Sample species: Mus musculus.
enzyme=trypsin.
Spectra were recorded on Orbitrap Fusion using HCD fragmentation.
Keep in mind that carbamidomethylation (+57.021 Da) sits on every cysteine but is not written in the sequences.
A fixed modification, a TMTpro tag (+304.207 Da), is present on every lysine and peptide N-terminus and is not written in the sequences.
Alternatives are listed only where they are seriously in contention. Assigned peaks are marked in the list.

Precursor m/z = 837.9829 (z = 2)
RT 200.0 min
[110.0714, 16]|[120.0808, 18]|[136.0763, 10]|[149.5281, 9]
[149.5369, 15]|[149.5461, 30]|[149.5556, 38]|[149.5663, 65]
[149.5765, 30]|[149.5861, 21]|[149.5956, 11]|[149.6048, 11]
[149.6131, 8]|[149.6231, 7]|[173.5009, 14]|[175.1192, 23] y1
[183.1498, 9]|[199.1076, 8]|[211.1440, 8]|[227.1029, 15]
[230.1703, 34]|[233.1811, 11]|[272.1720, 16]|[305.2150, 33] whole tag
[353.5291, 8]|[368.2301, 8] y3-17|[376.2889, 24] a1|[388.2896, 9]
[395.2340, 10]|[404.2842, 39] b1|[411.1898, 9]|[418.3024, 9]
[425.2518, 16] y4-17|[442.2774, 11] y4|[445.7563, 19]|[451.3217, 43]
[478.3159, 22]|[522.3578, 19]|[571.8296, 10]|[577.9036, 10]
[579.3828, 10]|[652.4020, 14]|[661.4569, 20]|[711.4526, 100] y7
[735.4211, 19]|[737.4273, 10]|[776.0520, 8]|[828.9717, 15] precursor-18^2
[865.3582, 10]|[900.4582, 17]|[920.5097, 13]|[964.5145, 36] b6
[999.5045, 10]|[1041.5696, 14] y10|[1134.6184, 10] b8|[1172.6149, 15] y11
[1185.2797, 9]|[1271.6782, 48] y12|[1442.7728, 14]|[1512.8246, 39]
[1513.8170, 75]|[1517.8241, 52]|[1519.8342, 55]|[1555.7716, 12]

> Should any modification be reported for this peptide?
None.

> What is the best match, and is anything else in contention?
VVMNTDLGVGPIR
Estimated probability: 0.99
Not ruled out: none close

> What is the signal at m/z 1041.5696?
At m/z 1041.5696 the ion is y10, which denotes the last 10 residues (NTDLGVGPIR), charge 1+.

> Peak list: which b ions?
b1, b6 and b8.

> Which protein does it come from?
Trafficking protein particle complex subunit 1 (Trappc1, Q5NCF2), residues 82 to 94.